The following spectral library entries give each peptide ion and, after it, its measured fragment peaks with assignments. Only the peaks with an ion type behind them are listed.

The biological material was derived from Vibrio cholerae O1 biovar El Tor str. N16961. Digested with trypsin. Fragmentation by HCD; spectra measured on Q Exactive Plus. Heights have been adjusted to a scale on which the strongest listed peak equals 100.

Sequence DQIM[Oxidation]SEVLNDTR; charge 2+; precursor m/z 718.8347
101.071  10 <imm(Q)>
104.053  15 <imm(M)>
175.118  20 <y1>
216.097  9 <a2>
226.081  9 <b2-H2O>
227.065  12 <b2-NH3>
228.134  8 <int. LN>
244.092  100 <b2>
261.126  8 <int. IM[Oxidation]>
276.166  48 <y2>
339.165  7 <b3-H2O>
357.175  23 <b3>
391.192  8 <y3>
504.213  7 <b4>
505.236  22 <y4>
618.320  35 <y5>
700.363  8 <y6-NH3>
846.430  20 <y7>
915.445  7 <y8-H2O>
933.460  79 <y8>
1016.497  44 <y9-CH4SO>
1080.493  45 <y9>
1129.582  18 <y10-CH4SO>
1193.586  15 <y10>
Certainty: secure

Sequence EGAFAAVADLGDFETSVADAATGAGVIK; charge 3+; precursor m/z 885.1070
120.080  91 <imm(F)>
129.102  25 <y1-H2O>
130.085  14 <y1-NH3>
147.112  21 <y1>
187.070  9 <b2>
187.106  25 <int. SV>
242.148  14 <int. AAV>
258.106  19 <b3>
260.196  9 <y2>
387.165  7 <b4-H2O>
416.284  24 <y4>
458.202  20 <b5-H2O>
476.210  8 <b5>
519.256  7 <a6>
544.346  32 <y6>
547.248  31 <b6>
628.304  16 <b7-H2O>
645.388  39 <y7>
646.311  33 <b7>
716.425  43 <y8>
717.343  8 <b8>
787.465  31 <y9>
817.403  21 <y17-H2O++>
832.377  22 <b9>
902.489  60 <y10>
927.443  18 <b10-H2O>
973.525  100 <y11>
1072.587  15 <y12>
1117.509  25 <b12>
1260.660  8 <y14>
Certainty: secure

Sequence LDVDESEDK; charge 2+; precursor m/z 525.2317
102.055  27 <imm(E)>
129.102  65 <y1-H2O>
130.085  26 <y1-NH3>
147.112  55 <y1>
201.123  48 <a2>
229.117  58 <b2>
262.140  18 <y2>
478.215  21 <y4>
607.253  42 <y5>
722.278  73 <y6>
821.348  100 <y7>
936.371  74 <y8>
Certainty: probable